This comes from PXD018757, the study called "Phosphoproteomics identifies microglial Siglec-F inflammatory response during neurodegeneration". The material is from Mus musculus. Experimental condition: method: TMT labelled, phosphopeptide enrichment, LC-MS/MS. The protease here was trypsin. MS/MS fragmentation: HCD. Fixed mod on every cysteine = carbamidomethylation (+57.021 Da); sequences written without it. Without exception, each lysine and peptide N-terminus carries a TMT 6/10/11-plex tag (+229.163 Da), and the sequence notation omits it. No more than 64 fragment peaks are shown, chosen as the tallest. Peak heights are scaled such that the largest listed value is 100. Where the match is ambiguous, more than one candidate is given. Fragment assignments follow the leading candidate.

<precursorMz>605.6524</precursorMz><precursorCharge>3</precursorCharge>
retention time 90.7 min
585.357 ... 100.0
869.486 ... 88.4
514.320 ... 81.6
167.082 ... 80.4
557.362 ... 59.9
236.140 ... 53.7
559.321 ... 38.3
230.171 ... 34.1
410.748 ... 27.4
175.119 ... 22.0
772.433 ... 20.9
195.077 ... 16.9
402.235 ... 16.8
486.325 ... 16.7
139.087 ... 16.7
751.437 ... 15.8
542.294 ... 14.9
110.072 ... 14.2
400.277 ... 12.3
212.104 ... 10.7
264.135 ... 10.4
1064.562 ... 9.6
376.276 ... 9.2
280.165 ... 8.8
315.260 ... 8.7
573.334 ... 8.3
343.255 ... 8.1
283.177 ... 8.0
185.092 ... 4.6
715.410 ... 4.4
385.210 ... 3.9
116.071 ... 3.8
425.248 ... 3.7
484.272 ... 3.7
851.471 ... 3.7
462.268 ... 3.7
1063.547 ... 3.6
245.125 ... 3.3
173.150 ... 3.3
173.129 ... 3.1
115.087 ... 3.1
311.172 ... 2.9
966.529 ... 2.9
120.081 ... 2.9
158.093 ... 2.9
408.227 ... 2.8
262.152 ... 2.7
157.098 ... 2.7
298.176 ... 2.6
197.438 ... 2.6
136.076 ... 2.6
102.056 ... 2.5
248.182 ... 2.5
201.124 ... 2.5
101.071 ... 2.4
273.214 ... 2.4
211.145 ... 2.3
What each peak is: 585.357 (b4), 869.486 (y9), 514.320 (b3), 167.082 (int(PS-H2O)), 557.362 (a4), 559.321 (y5), 230.171 (intact tag), 175.119 (y1), 772.433 (y8), 486.325 (a3), 751.437 (b6-H3PO4), 542.294 (y5-NH3), 400.277 (b2), 212.104 (int(PGG)), 280.165 (y5++), 315.260 (a1), 343.255 (b1), 185.092 (int(PS)), 715.410 (y7), 385.210 (int(PSLS)), 851.471 (y9-H2O), 462.268 (y4), 245.125 (y2-NH3), 173.129 (int(SL-CO)), 311.172 (int(PGGV)), 158.093 (y1-NH3), 408.227 (int(PPGGV)), 262.152 (y2), 157.098 (int(GV)), 298.176 (int(PSL)), 201.124 (int(SL))
Top candidate: LGNAPS(ph)PPGGVPSLSR
Probability correct: 99%
Mods: phosphorylation on S6
Molecular formula: C73[13C]4H129N21[15N]O26P
Precursor error: +3.5 ppm
Matched intensity: 74%
Bonds covered: 11 of 15
From protein: Transmembrane protein 74B (Tmem74b, Q8BRL3)
Position in protein: 116-131
Taxon: Mus musculus
Stretches of unproven order: P5-P7, G10-V11, S13-L14